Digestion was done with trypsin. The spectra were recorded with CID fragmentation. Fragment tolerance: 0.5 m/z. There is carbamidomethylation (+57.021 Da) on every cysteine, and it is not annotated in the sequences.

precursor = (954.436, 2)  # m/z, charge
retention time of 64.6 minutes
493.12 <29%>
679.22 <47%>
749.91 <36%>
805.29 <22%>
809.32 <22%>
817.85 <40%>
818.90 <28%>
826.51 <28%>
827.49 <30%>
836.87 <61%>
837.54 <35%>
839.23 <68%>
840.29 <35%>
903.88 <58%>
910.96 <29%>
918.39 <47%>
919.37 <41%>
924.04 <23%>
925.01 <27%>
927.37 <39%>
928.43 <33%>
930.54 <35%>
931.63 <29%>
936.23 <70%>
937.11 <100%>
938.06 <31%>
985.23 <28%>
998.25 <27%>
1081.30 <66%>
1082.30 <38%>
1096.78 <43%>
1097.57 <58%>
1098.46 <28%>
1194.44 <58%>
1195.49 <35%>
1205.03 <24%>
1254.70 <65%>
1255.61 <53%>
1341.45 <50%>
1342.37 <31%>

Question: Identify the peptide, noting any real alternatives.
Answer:
1. SPDGPIFLEICGEASCR [99%]

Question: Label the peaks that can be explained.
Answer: 493.12 (y4), 679.22 (y6), 805.29 (y14^2), 809.32 (b8-H2O), 827.49 (b8), 839.23 (y7), 840.29 (y7 iso1), 910.96 (y16^2), 1081.30 (y9), 1082.30 (y9 iso1), 1194.44 (y10), 1195.49 (y10 iso1), 1341.45 (y11), 1342.37 (y11 iso1)

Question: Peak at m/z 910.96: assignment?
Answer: m/z 910.96 is due to y16^2, that is, the last 16 residues (PDGPIFLEICGEASCR), charge 2+.

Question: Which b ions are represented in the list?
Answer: b8.

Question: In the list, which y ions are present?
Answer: y4, y6, y7, y9, y10, y11, y14 and y16.